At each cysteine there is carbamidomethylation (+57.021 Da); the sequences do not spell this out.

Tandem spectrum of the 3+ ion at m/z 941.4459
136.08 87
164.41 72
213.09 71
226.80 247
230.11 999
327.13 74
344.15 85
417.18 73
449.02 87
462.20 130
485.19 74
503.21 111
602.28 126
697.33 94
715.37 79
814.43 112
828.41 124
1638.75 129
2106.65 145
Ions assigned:
230.11,y2 +PN
344.15,y3 +N
503.21,b6
602.28,b7 +V
715.37,b8 +L
814.43,b9 +V
213.09,y2-NH3
327.13,b4-H2O
485.19,b6-H2O
462.20,int PSYN
136.08,imm(Y)
Rank 1: AESGSAVLVDVNTGEVLAM[Oxidation]ANSPSYNPN, tentative; or AESGSAVLVDVNTGEVLAMANSP[Oxidation]SYNPN, doubtful
Neutral mass: 2821.316 Da

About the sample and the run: This sample is of Salmonella enterica subsp. enterica serovar Typhimurium str. SL1344 origin. Recorded for this sample: strain: SL1344; material: membrane protein pull-down; genotype: deletion of PBP3SAL; medium: LB pH 4.6; time: mid-exponential phase; extract: NP-40 solubilised membrane proteins. Peptides were produced with trypsin as the protease. The instrument was Orbitrap Exploris 240.